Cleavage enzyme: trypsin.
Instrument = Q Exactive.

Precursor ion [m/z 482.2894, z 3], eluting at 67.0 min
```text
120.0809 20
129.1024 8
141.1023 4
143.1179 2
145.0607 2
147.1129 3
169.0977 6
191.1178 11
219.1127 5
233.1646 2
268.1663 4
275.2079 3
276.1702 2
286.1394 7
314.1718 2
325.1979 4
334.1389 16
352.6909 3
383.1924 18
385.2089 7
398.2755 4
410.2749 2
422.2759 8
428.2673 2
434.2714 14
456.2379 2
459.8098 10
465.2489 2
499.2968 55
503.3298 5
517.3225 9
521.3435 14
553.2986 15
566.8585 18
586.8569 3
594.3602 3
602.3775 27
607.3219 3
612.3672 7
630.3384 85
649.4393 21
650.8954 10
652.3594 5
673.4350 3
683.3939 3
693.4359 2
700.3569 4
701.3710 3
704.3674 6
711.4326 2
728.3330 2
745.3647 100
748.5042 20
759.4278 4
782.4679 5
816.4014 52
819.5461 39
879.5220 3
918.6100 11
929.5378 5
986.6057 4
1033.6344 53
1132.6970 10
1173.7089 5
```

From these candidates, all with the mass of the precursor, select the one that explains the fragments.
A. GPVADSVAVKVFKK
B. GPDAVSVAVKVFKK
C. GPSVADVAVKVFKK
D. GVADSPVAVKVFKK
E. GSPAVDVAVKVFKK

E fits best. The b and y ions that match come to 11 for A, 11 for B, 13 for C, 10 for D and 17 for E.

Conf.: firm
Fragment matches: 120.0809 [immonium F]; 129.1024 [y1-H2O]; 145.0607 [b2]; 147.1129 [y1]; 268.1663 [int(PAV)]; 275.2079 [y2]; 286.1394 [int(AVD)]; 314.1718 [int(VDV)]; 383.1924 [int(PAVD)]; 385.2089 [int(AVDV)]; 398.2755 [int(VAVK)]; 410.2749 [y7(2+)]; 422.2759 [y3]; 434.2714 [y12(3+)]; 459.8098 [y8(2+)]; 503.3298 [y4-H2O]; 517.3225 [y9(2+)]; 521.3435 [y4]; 553.2986 [int(PAVDVA)]; 566.8585 [y10(2+)]; 602.3775 [y11(2+)]; 649.4393 [y5]; 650.8954 [y12(2+)]; 748.5042 [y6]; 819.5461 [y7]; 918.6100 [y8]; 1033.6344 [y9]; 1132.6970 [y10]